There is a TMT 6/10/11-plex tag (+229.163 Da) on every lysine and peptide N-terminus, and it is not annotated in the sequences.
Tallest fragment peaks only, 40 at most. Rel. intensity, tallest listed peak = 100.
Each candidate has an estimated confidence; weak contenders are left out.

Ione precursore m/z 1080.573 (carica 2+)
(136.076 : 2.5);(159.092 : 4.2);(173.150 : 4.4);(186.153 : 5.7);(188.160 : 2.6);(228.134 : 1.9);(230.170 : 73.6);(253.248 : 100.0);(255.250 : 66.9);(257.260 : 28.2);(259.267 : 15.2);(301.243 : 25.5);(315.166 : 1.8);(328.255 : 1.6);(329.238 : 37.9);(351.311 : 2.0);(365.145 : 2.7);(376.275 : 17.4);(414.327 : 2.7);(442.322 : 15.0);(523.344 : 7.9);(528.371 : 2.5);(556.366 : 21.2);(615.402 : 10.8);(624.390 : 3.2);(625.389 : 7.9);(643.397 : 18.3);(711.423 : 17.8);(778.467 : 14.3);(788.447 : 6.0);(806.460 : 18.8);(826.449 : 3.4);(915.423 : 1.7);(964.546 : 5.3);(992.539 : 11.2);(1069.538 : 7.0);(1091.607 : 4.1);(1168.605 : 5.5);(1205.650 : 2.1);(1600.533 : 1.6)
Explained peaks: y1 +K (376.275); y2 +F (523.344); y3 +T (624.390); y4 +S (711.423); y5 +D (826.449); y7 +NE (1069.538); y8 +V (1168.605); b1 +V (329.238); b2 +L (442.322); b3 +N (556.366); b4 +S (643.397); b5 +Y (806.460); b6 +W (992.539); b7 +V (1091.607); b8 +N (1205.650); b4-H2O (625.389); b5-H2O (788.447); a1 (301.243); a2 (414.327); a3 (528.371); a4 (615.402); a5 (778.467); a6 (964.546); LN internal (228.134); LNS internal (315.166); NSY internal (365.145); immonium Y (136.076); immonium W (159.092); intact tag (230.170)
Peptide matches:
#1 VLNSYWVNEDSTFK - 0.99
Mods: only the fixed ones
Calculated monoisotopic mass: 2159.1305 Da
Bond coverage: 13 of 13
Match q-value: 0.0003
Protein's organism: Pisum sativum
Neutral mass: 2159.131 Da

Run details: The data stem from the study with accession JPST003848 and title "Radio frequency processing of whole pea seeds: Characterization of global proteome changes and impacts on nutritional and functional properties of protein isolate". Biological source: Lathyrus oleraceus subsp. oleraceus. Experimental condition: material: seed protein isolate. The sample was digested using trypsin. Spectrometer: Q Exactive.